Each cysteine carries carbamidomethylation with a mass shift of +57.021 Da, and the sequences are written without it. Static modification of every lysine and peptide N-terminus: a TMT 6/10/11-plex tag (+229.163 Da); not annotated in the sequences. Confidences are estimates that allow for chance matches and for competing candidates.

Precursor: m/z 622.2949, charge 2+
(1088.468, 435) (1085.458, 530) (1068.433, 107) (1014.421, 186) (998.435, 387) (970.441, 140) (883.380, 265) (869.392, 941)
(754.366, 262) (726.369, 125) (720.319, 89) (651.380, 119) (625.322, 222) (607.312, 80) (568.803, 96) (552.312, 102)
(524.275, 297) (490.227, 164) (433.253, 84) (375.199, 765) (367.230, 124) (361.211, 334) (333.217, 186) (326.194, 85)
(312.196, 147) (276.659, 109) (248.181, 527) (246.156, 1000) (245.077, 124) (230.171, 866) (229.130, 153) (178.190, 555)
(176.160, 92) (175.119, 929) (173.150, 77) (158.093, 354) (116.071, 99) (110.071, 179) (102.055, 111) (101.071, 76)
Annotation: y(1) (175.12) | y(2) (246.16) | y(3) (375.20) | y(4) (490.23) | y(6) (720.32) | y(7) (883.38) | b(1) (361.21) | b(2) (524.28) | b(3) (625.32) | b(4) (754.37) | b(5) (869.39) | b(6) (998.44) | y(1)-NH3 (158.09) | y(2)-NH3 (229.13) | b(3)-H2O (607.31) | a(1) (333.22) | a(4) (726.37) | a(6) (970.44) | ED internal (245.08) | imm(E) (102.06) | cleaved tag (230.17)
Suggested sequence: MYTEDEAR 99%
Mods: only the fixed ones
Theoretical neutral mass: 1242.5753 Da
Bond coverage: 7 of 7
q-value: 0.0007
Observed mass: 1242.575 Da
Residues whose order the peaks leave open: none

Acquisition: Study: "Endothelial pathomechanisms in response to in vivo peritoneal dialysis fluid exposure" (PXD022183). Species of origin: Homo sapiens. The study examines how exposure to conventional glucose-based peritoneal dialysis fluid changes the proteome of peritoneal vascular endothelium. Omental arterioles were micro-dissected from biopsies of children on peritoneal dialysis and of age-matched controls with normal renal function, then compared by TMT multiplexed proteomics; a parallel in vitro endothelial cell model tested dialysis fluid with and without alanyl-glutamine. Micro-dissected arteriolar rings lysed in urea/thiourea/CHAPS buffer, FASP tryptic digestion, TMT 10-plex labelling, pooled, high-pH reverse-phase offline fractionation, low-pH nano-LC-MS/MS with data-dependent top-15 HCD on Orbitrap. Enzymatic digestion was performed using trypsin. Instrument: Q Exactive (fragmentation by HCD).